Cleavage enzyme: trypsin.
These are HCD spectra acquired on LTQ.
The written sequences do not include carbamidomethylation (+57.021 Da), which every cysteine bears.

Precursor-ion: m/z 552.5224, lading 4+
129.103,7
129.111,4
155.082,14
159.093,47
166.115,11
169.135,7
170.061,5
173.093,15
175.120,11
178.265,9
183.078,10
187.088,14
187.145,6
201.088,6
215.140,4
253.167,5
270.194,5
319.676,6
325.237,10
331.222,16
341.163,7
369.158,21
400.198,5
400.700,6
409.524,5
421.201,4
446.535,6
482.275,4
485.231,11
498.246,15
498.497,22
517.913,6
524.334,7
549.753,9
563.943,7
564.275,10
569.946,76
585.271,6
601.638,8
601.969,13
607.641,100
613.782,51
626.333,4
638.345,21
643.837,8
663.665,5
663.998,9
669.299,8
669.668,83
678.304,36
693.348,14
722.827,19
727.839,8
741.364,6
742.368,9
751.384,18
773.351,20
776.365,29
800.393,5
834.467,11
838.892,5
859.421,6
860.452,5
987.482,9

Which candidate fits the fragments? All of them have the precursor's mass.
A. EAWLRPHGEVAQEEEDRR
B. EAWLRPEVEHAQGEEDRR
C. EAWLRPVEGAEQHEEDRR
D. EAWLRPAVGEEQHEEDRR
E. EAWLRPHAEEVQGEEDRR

C, peptide EAWLRPVEGAEQHEEDRR. How many b and y ions does each candidate match? 11 for A, 13 for B, 18 for C, 14 for D and 11 for E.

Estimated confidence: 0.99
Assigned peaks:
607.641 → y_15+++
669.668 → y_16+++
569.946 → y_14+++
613.782 → y_10++
159.093 → immonium W
678.304 → y_11++
776.365 → y_13++
369.158 → b_3-H2O
638.345 → b_5-H2O
331.222 → y_2
173.093 → a_2
693.348 → y_17+++
175.120 → y_1
834.467 → b_7-H2O
485.231 → y_7++
166.115 → y_2++
183.078 → b_2-H2O
549.753 → y_8++
669.299 → y_11-H2O++
727.839 → y_12++
585.271 → y_9++
517.913 → y_13+++
319.676 → b_5-H2O++
201.088 → b_2
409.524 → y_10+++
270.194 → internal-LR
482.275 → internal-RPVE
421.201 → y_6++